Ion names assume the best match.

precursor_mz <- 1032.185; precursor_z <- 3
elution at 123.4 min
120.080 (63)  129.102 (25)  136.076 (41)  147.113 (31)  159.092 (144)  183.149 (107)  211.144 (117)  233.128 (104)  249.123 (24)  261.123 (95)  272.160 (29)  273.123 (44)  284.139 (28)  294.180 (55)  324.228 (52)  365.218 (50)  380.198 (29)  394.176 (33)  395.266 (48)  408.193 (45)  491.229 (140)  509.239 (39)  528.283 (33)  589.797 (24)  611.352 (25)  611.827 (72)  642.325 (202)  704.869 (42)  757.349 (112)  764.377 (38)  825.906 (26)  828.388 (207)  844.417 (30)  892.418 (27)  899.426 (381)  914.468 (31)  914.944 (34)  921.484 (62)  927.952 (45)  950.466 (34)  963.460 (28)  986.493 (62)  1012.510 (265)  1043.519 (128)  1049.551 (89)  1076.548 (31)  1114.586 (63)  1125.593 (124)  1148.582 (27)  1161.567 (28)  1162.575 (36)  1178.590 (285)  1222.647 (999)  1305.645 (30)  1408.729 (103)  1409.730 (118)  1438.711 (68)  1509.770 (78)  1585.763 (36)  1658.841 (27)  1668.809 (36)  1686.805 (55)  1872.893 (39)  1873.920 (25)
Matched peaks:
147.113 y1 +K
294.180 y2 +F
365.218 y3 +A
528.283 y4 +Y
642.325 y6 +GG
757.349 y7 +D
828.388 y8 +A
899.426 y9 +A
1012.510 y10 +I
1125.593 y11 +L
1222.647 y12 +P
611.827 y12(2+)
1408.729 y13 +W
704.869 y13(2+)
1509.770 y14 +T
921.484 b8
1049.551 b9 +Q
1178.590 b10 +E
589.797 b10(2+)
1438.711 b12 +PY
1585.763 b13 +F
1686.805 b14 +T
1872.893 b15 +W
129.102 y1-H2O
950.466 y17-NH3(2+)
1114.586 b10-CH4SO
1161.567 b10-NH3
1668.809 b14-H2O
927.952 b15-H2O(2+)
183.149 internal PL-CO
211.144 internal PL
233.128 internal PY-CO
249.123 internal FT
261.123 internal PY
272.160 internal SAL
284.139 internal WP
324.228 internal PLI
395.266 internal PLIA
408.193 internal LM(+15.99)F
509.239 internal PYFT
120.080 F immonium
136.076 Y immonium
159.092 W immonium
1162.575 b10-NH3 isotope
1409.730 y13 isotope
Putative peptide: KSALM(+15.99)FNLQEPYFTWPLIAADGGYAFK
Match probability: 0.99
Other candidates: nothing close
Mods: oxidation on M5; Monoisotopic mass: 3093.5310 Da; From protein: Maltose/maltodextrin-binding periplasmic protein (malE, P0AEX9); Species: Escherichia coli; Precursor neutral mass: 3093.533 Da; Specificity: one end was not made by the enzyme; Residues the ladder does not order: K1-L8, P11-Y12

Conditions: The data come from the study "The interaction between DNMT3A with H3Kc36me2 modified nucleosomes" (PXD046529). Sample: Homo sapiens. Cross-linking mass spectrometry of recombinant DNMT3A1 (residues 1-427) bound to H3Kc36me2-modified nucleosomes, to map the interfaces between the methyltransferase and the nucleosome. All runs come from one cross-linked complex and are repeat injections or replicates, with no condition groups. Sample details: material: recombinant DNMT3A1 (1-427) in complex with H3Kc36me2 nucleosomes; treatment: EDC/sulfo-NHS cross-linking; extract: gel bands above DNMT3A1 1-427, tryptic digest. Proteolysis was carried out with trypsin. Source instrument: Orbitrap Fusion Lumos.